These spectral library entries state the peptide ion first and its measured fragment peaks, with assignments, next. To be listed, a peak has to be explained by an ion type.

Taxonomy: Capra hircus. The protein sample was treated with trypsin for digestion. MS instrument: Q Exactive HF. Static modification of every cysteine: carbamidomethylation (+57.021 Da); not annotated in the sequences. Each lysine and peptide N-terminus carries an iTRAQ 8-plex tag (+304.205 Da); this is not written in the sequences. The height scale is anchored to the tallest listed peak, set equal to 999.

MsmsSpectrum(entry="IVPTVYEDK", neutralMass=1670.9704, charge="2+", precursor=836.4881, mzs=[136.076,280.166,298.175,305.208,390.297,408.141,418.292,451.314,489.367,517.361,566.341,695.386,697.458,715.461,814.526,858.445,957.517,1058.573,1155.615], intensities=[61,78,59,279,176,20,999,249,86,334,81,45,27,26,19,77,16,20,74], annotation=["imm(Y)","internal-VPT-H2O","internal-VPT","intact tag","a1","internal-YED","b1","y1","a2","b2","y2","y3","b4-H2O","b4","b5","y4","y5","y6","y7"])
P(correct): 99%

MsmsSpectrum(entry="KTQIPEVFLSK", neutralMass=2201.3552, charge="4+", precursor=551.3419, mzs=[101.071,102.055,199.108,201.124,227.103,269.677,305.209,326.171,369.256,410.776,419.780,451.314,474.804,483.809,520.338,538.346,540.351,588.880,651.431,653.399,702.934,737.510,798.497,966.615,1051.702,1079.694], intensities=[28,27,95,32,300,27,108,126,134,66,92,347,91,999,26,579,819,58,141,881,199,43,56,90,30,115], annotation=["imm(Q)","imm(E)","internal-PE-CO","internal-LS","internal-PE","y2^2","intact tag","internal-PEV","b1^2","b2-H2O^2","b2^2","y1","b3-H2O^2","b3^2","y2-H2O","y2","b4^2","b5^2","y3","b6^2","b7^2","b1","y4","b3","a4","b4"])
P(correct): 99%

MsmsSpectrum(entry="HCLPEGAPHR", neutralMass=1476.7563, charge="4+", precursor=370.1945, mzs=[102.055,110.071,133.043,158.091,175.120,199.108,205.119,221.638,227.102,235.120,284.126,295.149,301.653,312.178,358.195,409.231,414.271,442.267,537.292,574.308,602.298,666.333], intensities=[124,999,258,84,369,130,167,242,133,100,191,115,452,219,243,308,74,356,116,69,133,143], annotation=["imm(E)","imm(H)","imm(C(cam))","y1-NH3","y1","internal-PE-CO","y3^2","b1^2","internal-PE","internal-PH","internal-PEG","y2-NH3","b2^2","y2","b3^2","y3","a1","b1","y5","a2","b2","y6"])
P(correct): 99%